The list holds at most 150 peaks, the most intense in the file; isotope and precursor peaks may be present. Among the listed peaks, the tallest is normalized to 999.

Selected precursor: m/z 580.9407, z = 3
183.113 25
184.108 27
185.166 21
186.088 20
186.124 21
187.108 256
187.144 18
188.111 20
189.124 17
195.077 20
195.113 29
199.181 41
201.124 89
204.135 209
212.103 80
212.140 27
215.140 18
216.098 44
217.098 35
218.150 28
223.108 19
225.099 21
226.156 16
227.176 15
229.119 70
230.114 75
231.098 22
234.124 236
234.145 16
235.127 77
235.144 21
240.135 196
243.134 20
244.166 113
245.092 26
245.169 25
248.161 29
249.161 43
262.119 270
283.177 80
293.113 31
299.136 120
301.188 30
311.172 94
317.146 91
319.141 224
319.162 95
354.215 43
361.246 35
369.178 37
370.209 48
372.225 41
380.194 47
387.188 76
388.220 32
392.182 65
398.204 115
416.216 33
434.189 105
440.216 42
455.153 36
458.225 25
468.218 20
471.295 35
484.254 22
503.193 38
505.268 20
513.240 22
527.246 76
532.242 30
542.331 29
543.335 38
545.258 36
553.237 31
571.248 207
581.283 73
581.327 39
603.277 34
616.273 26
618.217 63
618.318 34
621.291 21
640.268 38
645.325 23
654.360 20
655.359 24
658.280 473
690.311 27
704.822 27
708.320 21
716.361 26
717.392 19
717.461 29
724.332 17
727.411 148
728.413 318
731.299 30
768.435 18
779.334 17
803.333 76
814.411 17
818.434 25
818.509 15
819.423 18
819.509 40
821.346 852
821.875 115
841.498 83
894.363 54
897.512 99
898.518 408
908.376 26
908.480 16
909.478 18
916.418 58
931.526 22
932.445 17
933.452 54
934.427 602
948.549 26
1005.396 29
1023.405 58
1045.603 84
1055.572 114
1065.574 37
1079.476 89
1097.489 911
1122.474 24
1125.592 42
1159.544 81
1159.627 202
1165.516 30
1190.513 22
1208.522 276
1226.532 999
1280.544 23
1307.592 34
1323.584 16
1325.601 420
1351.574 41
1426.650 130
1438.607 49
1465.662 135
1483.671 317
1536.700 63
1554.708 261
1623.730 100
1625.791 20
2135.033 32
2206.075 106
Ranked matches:
1. VSAGTVEYLYSHDDGK (99%)
Modified residues: none; Calculated mass: 1739.8002 Da; Precursor mass error: +0.0 ppm; Backbone bonds with an ion: 13 of 15; Neutral mass: 1739.800 Da; Specificity: one end was not made by the enzyme
Assigned peaks:
y2: 204.135
y3: 319.162
y4: 434.189
y5: 571.248
y6: 658.280
y7: 821.346
y8: 934.427
y9: 1097.489
y10: 1226.532
y11: 1325.601
y12: 1426.650
y13: 1483.671
y14: 1554.708
b2: 187.108
b5: 416.216
y2-18: 186.124
y5-18: 553.237
y6-18: 640.268
y7-18: 803.333
y8-18: 916.418
y9-18: 1079.476
y10-18: 1208.522
y11-18: 1307.592
y12-18^2: 704.822
y13-18: 1465.662
y14-18: 1536.700
y15-18: 1623.730
b3-18: 240.135
b5-18: 398.204
a5: 388.220
internal TV-18: 183.113
internal TV: 201.124
internal AGT-18: 212.103
internal SAG: 216.098
internal SH: 225.099
internal VE: 229.119
internal AGT: 230.114
internal EY: 293.113
internal SAGT: 317.146
internal GTVE: 387.188
internal VEY: 392.182
internal YLY: 440.216
internal SHDD: 455.153
internal YSHD: 503.193
internal VEYL: 505.268
b2 M+1: 188.111

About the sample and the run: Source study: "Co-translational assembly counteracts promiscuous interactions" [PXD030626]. This one is from Saccharomyces cerevisiae. Proteolysis: trypsin. Instrument: Orbitrap Fusion Lumos. Note that fragments of known charge are reported as if singly charged.